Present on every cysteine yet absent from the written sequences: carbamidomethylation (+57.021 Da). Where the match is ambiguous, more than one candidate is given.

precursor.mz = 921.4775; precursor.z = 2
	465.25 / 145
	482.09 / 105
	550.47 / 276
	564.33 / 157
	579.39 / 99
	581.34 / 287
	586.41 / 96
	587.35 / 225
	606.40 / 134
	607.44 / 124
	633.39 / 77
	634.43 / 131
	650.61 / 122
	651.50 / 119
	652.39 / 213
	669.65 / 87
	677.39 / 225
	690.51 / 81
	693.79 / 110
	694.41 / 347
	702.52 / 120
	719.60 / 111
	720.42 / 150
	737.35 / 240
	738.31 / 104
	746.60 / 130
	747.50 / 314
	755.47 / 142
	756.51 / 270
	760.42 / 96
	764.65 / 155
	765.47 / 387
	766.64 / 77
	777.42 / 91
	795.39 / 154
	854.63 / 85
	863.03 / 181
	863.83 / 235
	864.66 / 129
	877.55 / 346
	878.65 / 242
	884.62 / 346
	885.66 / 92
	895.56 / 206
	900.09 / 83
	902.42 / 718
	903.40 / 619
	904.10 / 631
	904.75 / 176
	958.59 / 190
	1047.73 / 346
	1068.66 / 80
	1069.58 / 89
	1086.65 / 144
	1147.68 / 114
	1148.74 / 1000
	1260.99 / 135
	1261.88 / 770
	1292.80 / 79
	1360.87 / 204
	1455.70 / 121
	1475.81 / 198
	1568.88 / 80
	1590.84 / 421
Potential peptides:
* NHDDVITYQSLYIVR[Label:13C(6)] (99%)
Mods: a heavy SILAC label on R15
Formula: C76[13C]6H126N22O26
Calculated monoisotopic mass: 1840.9415 Da
Explained intensity: 43%
Organism: Saccharomyces cerevisiae
Observed mass: 1840.940 Da
Order taken from the database: N1-H2, L11-R15
Fragment assignments:
- y5, 669.65
- y6, 756.51
- y7, 884.62
- y8, 1047.73
- y9, 1148.74
- y10, 1261.88
- y11, 1360.87
- y12, 1475.81
- y13, 1590.84
- b5, 581.34
- b6, 694.41
- b7, 795.39
- b8, 958.59
- b9, 1086.65
- b10^2, 587.35
- b4-17, 465.25
- b5-17, 564.33
- b6-17, 677.39
- b7-18, 777.42
- b9-18, 1068.66
- b9-17, 1069.58
- y7+i, 885.66

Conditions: The sample originates from Saccharomyces cerevisiae. The sample: run type: fraction series; material: mother cells; time: one synchronized cell cycle from virgin G1 cells; fraction: 8. Proteins were cut into peptides with trypsin. MS/MS acquired on LTQ Orbitrap. Low-resolution MS/MS; allow 0.5 m/z on fragment masses.